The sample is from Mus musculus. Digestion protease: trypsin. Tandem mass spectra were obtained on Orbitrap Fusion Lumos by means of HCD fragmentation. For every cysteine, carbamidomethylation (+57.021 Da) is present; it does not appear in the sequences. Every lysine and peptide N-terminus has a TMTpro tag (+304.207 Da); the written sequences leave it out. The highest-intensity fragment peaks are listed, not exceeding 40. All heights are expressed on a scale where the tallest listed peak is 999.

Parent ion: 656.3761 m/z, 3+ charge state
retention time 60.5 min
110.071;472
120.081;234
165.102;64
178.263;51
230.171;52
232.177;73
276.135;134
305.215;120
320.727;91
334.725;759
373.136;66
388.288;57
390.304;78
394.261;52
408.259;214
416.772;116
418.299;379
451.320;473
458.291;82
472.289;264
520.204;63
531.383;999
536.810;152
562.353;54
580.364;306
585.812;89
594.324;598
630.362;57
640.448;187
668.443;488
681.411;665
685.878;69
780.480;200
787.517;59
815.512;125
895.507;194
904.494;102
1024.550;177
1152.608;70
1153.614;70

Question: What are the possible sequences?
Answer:
#1 LLHFQEDVTEK, very strong, 99%

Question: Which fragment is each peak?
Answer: y1 451.32, y2 580.36, y3 681.41, y4 780.48, y5 895.51, y6 1024.55, y7 1152.61, b1 418.30, b2 531.38, b3 668.44, b3²⁺ 334.73, b4 815.51, b4²⁺ 408.26, b5²⁺ 472.29, b6²⁺ 536.81, b7²⁺ 594.32, y2-H2O 562.35, b7-NH3²⁺ 585.81, a1 390.30, a3 640.45, a4 787.52, internal-FQ 276.14, internal-QED 373.14, internal-FQED 520.20, imm. H 110.07, imm. F 120.08, whole tag 305.22, y7 13C 1153.61

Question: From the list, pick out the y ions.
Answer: y1, y2, y3, y4, y5, y6 and y7.